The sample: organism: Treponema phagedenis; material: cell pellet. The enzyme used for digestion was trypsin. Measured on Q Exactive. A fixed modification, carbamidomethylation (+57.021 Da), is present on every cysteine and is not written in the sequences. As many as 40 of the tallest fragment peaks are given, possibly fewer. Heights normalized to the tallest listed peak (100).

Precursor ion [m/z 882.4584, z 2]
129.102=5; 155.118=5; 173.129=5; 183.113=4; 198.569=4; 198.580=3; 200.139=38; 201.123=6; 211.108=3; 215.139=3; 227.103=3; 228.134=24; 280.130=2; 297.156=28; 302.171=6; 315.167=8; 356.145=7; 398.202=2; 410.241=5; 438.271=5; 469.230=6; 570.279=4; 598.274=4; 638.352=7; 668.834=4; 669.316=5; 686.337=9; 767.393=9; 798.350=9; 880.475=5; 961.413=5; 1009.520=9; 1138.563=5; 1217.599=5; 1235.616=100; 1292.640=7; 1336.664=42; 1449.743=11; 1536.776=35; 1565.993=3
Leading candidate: NISITPEEIEAEYKK
Match confidence: very strong
Also possible: n/a
Modifications: none
Calculated monoisotopic mass: 1762.8989 Da
Precursor error: +1.9 ppm
Share of listed intensity explained: 87%
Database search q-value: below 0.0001
Measured neutral mass: 1762.902 Da
Residues the ladder does not order: N1-I2, A11-E12, Y13-K15
Matched peaks:
* 129.102 = y1-H2O+
* 173.129 = int(IS-CO)
* 183.113 = int(IS-H2O)
* 200.139 = a2+
* 201.123 = int(IS)
* 211.108 = b2-NH3+
* 215.139 = int(IT)
* 227.103 = int(PE)
* 228.134 = b2+
* 297.156 = b3-H2O+
* 302.171 = int(SIT)
* 315.167 = b3+
* 356.145 = int(PEE)
* 410.241 = b4-H2O+
* 438.271 = y3+
* 469.230 = int(PEEI)
* 598.274 = int(PEEIE)
* 638.352 = y5+
* 668.834 = y11++
* 767.393 = y6+
* 880.475 = y7+
* 1009.520 = y8+
* 1138.563 = y9+
* 1217.599 = y10-H2O+
* 1235.616 = y10+
* 1336.664 = y11+
* 1449.743 = y12+
* 1536.776 = y13+